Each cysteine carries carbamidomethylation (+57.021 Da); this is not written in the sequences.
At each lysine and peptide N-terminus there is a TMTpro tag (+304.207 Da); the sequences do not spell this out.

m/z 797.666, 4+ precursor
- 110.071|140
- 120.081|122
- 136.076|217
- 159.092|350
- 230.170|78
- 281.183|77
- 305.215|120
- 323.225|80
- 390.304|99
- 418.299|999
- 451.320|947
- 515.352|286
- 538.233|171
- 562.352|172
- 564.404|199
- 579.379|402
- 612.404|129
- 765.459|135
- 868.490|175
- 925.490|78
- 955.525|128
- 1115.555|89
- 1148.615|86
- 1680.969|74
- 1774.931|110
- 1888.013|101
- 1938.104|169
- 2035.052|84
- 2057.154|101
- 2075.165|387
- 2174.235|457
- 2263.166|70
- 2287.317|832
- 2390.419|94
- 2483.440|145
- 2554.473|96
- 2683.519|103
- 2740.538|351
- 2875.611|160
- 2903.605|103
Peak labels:
110.07	immonium H
159.09	immonium W
305.22	cleaved tag
390.30	a1
418.30	b1
451.32	y1
515.35	b2
538.23	int(PPPMD)
562.35	y2-NH3
579.38	y2
612.40	b3
765.46	y3
925.49	y4
955.53	b6
1115.56	b7
1774.93	b13
1888.01	b14
2035.05	b15
2263.17	b17
Proposed peptides:
  LPPPMDCPIALHQLM[+15.9949]LDCWQK	0.99
Modified residues: oxidation on M15; Elemental formula: C130[13C]14H229N31[15N]4O37S4; Explained intensity: 53%; Bonds covered: 12 of 20; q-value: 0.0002; From protein: receptor protein-tyrosine kinase (Epha4, D3ZZK3); Precursor neutral mass: 3186.635 Da; Residues whose order the peaks leave open: P4-D6, P8-Q13, L16-D17

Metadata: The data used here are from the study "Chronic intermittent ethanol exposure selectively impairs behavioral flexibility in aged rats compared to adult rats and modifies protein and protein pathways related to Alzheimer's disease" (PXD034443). The specimen is from Rattus norvegicus. The sample: material: hippocampus; time: young adult (8 weeks old at start); tmt mix: ethanol gavage and water gavage rats; fraction: 12. Protease: trypsin. Instrument of acquisition: Q Exactive HF.